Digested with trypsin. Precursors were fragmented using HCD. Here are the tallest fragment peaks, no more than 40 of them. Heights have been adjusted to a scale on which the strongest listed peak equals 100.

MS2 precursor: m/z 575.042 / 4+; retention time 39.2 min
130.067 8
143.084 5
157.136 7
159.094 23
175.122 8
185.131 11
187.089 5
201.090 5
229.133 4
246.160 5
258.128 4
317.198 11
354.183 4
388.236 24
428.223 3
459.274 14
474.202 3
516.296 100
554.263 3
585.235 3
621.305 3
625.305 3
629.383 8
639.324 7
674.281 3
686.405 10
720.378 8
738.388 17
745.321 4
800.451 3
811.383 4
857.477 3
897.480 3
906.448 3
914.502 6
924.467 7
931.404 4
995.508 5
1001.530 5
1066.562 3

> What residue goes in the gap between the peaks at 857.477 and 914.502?
The gap is 57.025, which matches glycine (G), residue mass 57.021.

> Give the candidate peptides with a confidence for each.
LAAGDGPGVWAAETSGGNGLGAAAAR
Chance of being right: 0.99

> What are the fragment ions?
[(175.12, "y1"), (246.16, "y2"), (317.20, "y3"), (388.24, "y4"), (459.27, "y5"), (516.30, "y6"), (629.38, "y7"), (686.41, "y8"), (800.45, "y9"), (857.48, "y10"), (914.50, "y11"), (1001.53, "y12"), (185.13, "b2"), (428.22, "b5"), (639.32, "b8"), (738.39, "b9"), (924.47, "b10"), (995.51, "b11"), (229.13, "y2-NH3"), (621.31, "b8-H2O"), (720.38, "b9-H2O"), (157.14, "a2"), (143.08, "int. AA"), (201.09, "int. AE"), (258.13, "int. WA"), (159.09, "W immonium")]

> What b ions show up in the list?
b2, b5, b8, b9, b10 and b11.

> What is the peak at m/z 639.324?
It is b8 at m/z 639.324: the first 8 residues (LAAGDGPG), charge 1+.